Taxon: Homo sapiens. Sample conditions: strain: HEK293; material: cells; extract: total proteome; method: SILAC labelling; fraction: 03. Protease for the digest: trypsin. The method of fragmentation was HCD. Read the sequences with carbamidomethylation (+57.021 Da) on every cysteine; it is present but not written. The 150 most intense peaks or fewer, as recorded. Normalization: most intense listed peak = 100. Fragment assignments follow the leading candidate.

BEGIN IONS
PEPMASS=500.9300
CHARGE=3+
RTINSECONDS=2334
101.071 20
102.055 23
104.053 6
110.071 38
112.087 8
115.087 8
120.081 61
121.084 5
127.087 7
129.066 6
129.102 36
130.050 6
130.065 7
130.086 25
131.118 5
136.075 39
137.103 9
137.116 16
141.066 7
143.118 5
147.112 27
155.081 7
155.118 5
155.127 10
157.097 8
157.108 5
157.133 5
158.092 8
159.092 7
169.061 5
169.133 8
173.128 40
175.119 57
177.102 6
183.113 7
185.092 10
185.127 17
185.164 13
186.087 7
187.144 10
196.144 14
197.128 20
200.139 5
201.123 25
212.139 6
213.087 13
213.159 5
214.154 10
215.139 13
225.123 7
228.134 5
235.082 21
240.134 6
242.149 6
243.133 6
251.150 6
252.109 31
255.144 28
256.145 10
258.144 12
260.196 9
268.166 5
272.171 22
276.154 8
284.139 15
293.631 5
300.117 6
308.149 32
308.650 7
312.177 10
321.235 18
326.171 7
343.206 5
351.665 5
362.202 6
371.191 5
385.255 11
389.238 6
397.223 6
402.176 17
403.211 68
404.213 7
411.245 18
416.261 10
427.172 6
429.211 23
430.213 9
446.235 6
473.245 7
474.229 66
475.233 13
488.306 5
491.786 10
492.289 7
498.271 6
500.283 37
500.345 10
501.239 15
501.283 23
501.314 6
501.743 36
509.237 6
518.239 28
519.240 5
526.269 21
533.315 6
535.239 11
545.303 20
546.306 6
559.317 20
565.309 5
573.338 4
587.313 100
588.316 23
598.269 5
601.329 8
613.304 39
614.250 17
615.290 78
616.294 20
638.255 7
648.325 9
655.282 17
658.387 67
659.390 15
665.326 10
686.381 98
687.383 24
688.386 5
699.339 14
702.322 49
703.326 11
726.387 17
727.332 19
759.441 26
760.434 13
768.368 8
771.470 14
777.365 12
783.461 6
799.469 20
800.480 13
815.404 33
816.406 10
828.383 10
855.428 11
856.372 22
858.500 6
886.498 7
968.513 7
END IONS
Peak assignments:
175.119: y1
272.171: y2
403.211: y3
518.239: y4
615.290: y5
308.149: y5 2+
702.322: y6
351.665: y6 2+
815.404: y7
474.229: b4
587.313: b5
686.381: b6
799.469: b7
886.498: b8
157.108: y1-H2O
158.092: y1-NH3
255.144: y2-NH3
598.269: y5-NH3
446.235: a4
559.317: a5
658.387: a6
771.470: a7
858.500: a8
300.117: SPD internal
102.055: imm. E
104.053: imm. M
112.087: imm. R-NH3
256.145: y2-NH3 iso1
308.650: y5 2+ iso1
404.213: y3 iso1
475.233: b4 iso1
519.240: y4 iso1
588.316: b5 iso1
616.294: y5 iso1
659.390: a6 iso1
687.383: b6 iso1
688.386: b6 iso2
703.326: y6 iso1
800.480: b7 iso1
816.406: y7 iso1
Proposed peptide: RSTELVLSPDMPR, secure
Mods: none
Molecular formula: C63H109N19O21S
Calculated monoisotopic mass: 1499.7766 Da
From protein: RB1-inducible coiled-coil protein 1 (RB1CC1, Q8TDY2)
Protein's organism: Homo sapiens
Neutral mass: 1499.768 Da